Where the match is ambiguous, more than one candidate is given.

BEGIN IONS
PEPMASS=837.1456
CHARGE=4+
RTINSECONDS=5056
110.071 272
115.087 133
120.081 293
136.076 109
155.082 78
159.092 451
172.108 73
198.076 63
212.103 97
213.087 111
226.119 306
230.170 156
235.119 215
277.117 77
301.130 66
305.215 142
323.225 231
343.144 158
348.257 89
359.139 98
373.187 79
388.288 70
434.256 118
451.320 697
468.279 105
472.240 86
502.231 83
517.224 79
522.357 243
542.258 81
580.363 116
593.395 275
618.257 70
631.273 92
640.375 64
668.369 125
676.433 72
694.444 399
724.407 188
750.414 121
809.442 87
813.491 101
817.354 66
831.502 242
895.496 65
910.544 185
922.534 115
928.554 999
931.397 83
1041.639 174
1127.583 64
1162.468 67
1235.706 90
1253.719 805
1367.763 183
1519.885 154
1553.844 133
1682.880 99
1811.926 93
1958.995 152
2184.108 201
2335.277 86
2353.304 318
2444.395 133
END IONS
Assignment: STSGPGMPM[Oxidation]NWPQFEEWNPDLPHTAAK[TMTpro] (0.55); else STSGPGMPMNW[Oxidation]PQFEEWNPDLPHTAAK[TMTpro] (0.25); else STSGPGMP[Oxidation]MNWPQFEEWNPDLPHTAAK[TMTpro] (0.05); else STSGP[Oxidation]GMPMNWPQFEEWNPDLPHTAAK[TMTpro] (0.05)
Neutral mass: 3344.553 Da
Assigned peaks (top candidate): Imm-H 110.071, Imm-F 120.081, int(GP) 155.082, Imm-W 159.092, int(NP) 212.103, int(PD) 213.087, int(PQ) 226.119, int(PH) 235.119, int(FE) 277.117, int(NW) 301.130, intact tag 305.215, int(GPGM) 343.144, int(PM[Oxidation]N) 359.139, int(PQF) 373.187, y1 451.320, int(PQFE) 502.231, y2 522.357, y3 593.395, b7 618.257, int(PQFEE) 631.273, y4-H2O 676.433, y4 694.444, y5-H2O 813.491, int(PQFEEW) 817.354, y5 831.502, y6-H2O 910.544, y6 928.554, y7 1041.639, b11 1162.468, y9-H2O 1235.706, y9 1253.719, y10 1367.763, y11 1553.844, y12 1682.880, y13 1811.926, y14 1958.995, y16 2184.108

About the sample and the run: Taxon: Rattus norvegicus. Experimental condition: material: hippocampus; time: young adult (8 weeks old at start); tmt mix: ethanol gavage and water gavage rats; fraction: 22. Digested with trypsin. The spectra were recorded on Q Exactive HF.